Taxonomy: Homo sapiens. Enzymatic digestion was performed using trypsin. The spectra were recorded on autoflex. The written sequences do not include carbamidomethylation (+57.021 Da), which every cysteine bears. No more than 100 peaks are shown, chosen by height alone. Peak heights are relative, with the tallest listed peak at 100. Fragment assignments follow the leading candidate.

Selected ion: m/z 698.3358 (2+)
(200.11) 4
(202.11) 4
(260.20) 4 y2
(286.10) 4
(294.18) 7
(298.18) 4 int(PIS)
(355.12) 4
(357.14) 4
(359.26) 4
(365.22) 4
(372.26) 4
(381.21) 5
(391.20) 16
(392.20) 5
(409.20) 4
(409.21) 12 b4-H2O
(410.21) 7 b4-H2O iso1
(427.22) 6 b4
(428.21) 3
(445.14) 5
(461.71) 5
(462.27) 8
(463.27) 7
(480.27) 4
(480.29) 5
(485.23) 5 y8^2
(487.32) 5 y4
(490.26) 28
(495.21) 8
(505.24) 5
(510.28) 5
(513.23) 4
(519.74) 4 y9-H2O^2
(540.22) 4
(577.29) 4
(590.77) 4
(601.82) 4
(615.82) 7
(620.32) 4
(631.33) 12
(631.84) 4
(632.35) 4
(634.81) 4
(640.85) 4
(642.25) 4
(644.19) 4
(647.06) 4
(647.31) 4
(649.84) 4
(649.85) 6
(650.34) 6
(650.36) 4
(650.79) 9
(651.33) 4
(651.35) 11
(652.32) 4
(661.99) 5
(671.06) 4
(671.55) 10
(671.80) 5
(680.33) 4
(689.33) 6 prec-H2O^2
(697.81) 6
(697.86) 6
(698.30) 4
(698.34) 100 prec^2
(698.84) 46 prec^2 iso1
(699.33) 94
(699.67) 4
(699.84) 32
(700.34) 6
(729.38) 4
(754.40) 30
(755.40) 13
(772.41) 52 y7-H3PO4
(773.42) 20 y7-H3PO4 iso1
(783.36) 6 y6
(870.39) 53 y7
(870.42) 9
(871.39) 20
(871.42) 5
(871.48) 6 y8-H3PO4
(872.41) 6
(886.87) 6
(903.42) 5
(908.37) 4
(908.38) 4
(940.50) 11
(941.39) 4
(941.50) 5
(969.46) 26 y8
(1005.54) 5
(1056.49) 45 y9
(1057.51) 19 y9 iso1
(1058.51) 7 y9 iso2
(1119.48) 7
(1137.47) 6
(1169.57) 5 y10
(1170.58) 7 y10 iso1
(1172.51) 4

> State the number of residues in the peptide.
12 residues long.

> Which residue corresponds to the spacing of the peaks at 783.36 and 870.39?
The residue matching the gap of 87.03 is serine (S), residue mass 87.03.

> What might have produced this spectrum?
EPISVSS[+79.9663]EQVLK
Match probability: 0.98

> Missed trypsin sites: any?
No, none.

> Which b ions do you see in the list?
b4.

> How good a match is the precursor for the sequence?
The expected m/z is 698.3420, making the error -8.9 ppm.